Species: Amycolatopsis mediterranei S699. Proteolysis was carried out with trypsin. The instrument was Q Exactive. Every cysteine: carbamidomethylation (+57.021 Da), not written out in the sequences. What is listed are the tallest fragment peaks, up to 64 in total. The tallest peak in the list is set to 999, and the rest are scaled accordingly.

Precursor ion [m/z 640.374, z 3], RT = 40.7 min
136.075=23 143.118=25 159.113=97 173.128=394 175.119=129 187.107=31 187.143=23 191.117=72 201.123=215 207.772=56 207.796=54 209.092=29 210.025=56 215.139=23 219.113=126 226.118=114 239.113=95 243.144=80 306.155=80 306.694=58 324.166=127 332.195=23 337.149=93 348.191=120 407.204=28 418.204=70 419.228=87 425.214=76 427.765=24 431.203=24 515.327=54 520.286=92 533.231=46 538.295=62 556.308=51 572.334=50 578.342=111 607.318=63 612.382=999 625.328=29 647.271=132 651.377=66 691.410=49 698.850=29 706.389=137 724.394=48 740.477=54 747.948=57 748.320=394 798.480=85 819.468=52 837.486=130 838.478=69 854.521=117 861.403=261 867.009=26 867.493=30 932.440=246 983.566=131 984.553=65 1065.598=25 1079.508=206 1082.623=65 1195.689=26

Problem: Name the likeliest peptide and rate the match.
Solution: SVHTLSVLVENKPGVLAR 99%

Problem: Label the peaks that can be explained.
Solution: y6 at 612.38; b7-H2O at 706.39; y9 at 983.57; b8 at 837.49; y1 at 175.12; b3 at 324.17; y8 at 854.52; y16+++ at 578.34; a2 at 159.11; internal HT at 239.11; b5-H2O at 520.29; y15++ at 798.48; internal NK at 243.14; b3-H2O at 306.16; b4 at 425.21; y10 at 1082.62; b6-H2O at 607.32; b5 at 538.30; y6++ at 306.69; y14++ at 747.95; y5 at 515.33; y7 at 740.48; b8-H2O at 819.47; y13++ at 691.41; b7 at 724.39; b2 at 187.11; b6 at 625.33; b4-H2O at 407.20; y16++ at 867.01; b10 at 1065.60; y8++ at 427.77; internal TL-CO at 187.14; internal TL at 215.14
Likely also present: SIFALTNDQDR, charge 2, m/z 640.32; its peaks: b2 at 201.12; b3 at 348.19; y3 at 418.20; b4 at 419.23; y4 at 533.23; y5 at 647.27; y6 at 748.32; y7 at 861.40; y8 at 932.44; y9 at 1079.51